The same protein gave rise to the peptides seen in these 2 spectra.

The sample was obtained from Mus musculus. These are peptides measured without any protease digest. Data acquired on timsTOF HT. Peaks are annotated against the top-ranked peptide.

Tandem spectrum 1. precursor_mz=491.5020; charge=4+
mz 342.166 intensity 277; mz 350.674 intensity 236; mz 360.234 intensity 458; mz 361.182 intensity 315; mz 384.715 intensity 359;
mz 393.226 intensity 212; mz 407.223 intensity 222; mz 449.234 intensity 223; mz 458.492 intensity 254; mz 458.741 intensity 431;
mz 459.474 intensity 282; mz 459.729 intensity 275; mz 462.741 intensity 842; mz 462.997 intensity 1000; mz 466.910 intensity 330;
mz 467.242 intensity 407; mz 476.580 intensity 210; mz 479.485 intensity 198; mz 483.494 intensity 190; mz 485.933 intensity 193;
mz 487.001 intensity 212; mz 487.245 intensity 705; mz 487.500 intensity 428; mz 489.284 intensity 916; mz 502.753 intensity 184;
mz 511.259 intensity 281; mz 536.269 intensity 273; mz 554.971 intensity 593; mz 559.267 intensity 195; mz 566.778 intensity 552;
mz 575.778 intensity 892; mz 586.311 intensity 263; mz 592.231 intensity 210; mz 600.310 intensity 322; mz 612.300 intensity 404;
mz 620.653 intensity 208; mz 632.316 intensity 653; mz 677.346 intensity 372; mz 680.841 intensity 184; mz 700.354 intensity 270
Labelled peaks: 360.234 -> y3 | 489.284 -> y4 | 677.346 -> y6 | 511.259 -> y9^2 | 575.778 -> y10^2 | 632.316 -> y11^2 | 586.311 -> b4 | 700.354 -> b5 | 350.674 -> b5^2 | 407.223 -> b6^2 | 536.269 -> b8^2 | 600.310 -> b9^2 | 502.753 -> y9-17^2 | 566.778 -> y10-18^2 | 680.841 -> y12-17^2 | 342.166 -> b5-17^2 | 462.741 -> b7-18^2 | 487.001 -> prec-18^4 | 487.245 -> prec-17^4 | 487.500 -> prec-17^4 isotope
Possible identities:
* DWRKNIEEKSGMEGRK (prob. 0.99)

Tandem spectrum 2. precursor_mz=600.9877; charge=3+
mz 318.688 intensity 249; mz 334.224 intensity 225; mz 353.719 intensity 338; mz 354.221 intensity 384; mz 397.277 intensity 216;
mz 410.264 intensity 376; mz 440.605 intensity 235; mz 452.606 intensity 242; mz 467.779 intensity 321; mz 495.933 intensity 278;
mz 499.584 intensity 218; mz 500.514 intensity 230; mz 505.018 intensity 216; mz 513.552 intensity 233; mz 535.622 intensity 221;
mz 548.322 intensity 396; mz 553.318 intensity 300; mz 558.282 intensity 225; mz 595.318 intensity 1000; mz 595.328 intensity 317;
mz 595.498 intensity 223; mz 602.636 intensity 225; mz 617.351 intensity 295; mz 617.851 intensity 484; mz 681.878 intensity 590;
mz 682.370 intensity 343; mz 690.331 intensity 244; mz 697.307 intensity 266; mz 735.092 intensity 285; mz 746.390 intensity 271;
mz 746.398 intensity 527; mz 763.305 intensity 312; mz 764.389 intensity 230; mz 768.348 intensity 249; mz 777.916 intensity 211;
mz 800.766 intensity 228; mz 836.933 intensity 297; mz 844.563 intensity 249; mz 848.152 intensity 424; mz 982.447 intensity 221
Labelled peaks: 697.307 -> y5 | 768.348 -> y6 | 982.447 -> y8 | 836.933 -> y14^2 | 353.719 -> b6^2 | 410.264 -> b7^2 | 467.779 -> b8^2 | 617.351 -> b11^2 | 681.878 -> b12^2 | 746.390 -> b13^2 | 764.389 -> y13-17^2 | 595.318 -> prec-17^3
Possible identities:
* KQLHAKIDVAEEEKY (prob. 0.99)

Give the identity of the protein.
Troponin I, fast skeletal muscle (Tnni2, P13412).

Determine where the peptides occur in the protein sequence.
KQLHAKIDVAEEEKY (66-80), DWRKNIEEKSGMEGRK (160-175).

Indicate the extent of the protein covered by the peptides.
The coverage comes to 31 of 182 residues, or 17%.